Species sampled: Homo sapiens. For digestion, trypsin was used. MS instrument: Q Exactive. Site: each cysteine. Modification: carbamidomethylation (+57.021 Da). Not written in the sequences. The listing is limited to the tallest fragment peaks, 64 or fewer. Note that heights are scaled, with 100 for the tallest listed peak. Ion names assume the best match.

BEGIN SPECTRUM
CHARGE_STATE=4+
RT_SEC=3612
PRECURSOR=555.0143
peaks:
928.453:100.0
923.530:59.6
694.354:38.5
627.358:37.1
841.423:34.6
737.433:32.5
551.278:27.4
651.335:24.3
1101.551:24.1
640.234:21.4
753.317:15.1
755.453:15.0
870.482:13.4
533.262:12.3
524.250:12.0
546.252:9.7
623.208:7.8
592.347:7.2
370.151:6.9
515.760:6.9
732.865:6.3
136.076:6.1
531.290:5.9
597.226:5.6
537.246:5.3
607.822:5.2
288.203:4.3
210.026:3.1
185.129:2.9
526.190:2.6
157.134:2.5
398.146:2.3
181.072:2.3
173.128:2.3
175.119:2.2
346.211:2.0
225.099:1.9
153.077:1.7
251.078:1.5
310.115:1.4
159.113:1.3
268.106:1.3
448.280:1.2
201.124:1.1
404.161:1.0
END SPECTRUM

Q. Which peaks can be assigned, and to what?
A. y1 +R at 175.12, y5 at 627.36, y6 +K at 755.45, y7 +D at 870.48, y8²⁺ +C at 515.76, y9 +A at 1101.55, y9²⁺ at 551.28, y10²⁺ +I at 607.82, y11²⁺ +S at 651.34, y12²⁺ +Y at 732.87, b1 +(+43.01)-H at 181.07, b2 +E at 310.12, b4 +SE at 526.19, b5 +N at 640.23, b6 +L at 753.32, b5-NH3 at 623.21, a1 at 153.08, int CDK at 404.16, imm Y at 136.08

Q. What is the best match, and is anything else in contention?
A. (+43.01)-HESENLYSIACDKPQQVR
Estimated probability: 0.85
Alternative assignments: -

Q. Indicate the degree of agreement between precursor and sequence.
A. We calculate m/z 555.0143, so the error is 0.0 ppm.

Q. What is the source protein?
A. Collagen alpha-2(VI) chain (COL6A2, P12110), residues 767 to 784.

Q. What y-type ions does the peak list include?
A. y1, y5, y6, y7, y8, y9, y10, y11 and y12.